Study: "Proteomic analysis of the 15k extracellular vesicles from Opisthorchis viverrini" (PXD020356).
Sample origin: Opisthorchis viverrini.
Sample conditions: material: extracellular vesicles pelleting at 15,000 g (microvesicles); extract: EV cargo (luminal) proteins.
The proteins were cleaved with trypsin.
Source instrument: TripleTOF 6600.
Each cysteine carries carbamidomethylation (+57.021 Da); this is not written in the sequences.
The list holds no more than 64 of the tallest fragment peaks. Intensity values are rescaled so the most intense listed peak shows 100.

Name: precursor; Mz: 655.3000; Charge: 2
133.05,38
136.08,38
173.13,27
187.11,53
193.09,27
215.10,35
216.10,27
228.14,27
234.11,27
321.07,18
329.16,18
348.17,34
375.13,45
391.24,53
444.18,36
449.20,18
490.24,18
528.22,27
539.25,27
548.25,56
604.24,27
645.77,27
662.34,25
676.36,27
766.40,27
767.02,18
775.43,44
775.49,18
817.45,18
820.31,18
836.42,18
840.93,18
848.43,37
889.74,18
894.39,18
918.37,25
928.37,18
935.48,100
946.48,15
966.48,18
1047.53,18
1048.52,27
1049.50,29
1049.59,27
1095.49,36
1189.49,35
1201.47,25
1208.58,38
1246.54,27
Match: DVCCVEGVFPK
Reliability: 0.99
Chemical formula: C56H88N14O18S2 | Matched intensity: 33% | Backbone bonds with an ion: 5 of 10 | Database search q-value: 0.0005 | Measured neutral mass: 1308.585 Da
Labelled peaks: y8 at 935.48, y9 2+ at 548.25, a2 at 187.11, y3 at 391.24, b3 at 375.13, y7 at 775.43, y9 at 1095.49, b2 at 215.10, y9-H2O 2+ at 539.25, y6 at 676.36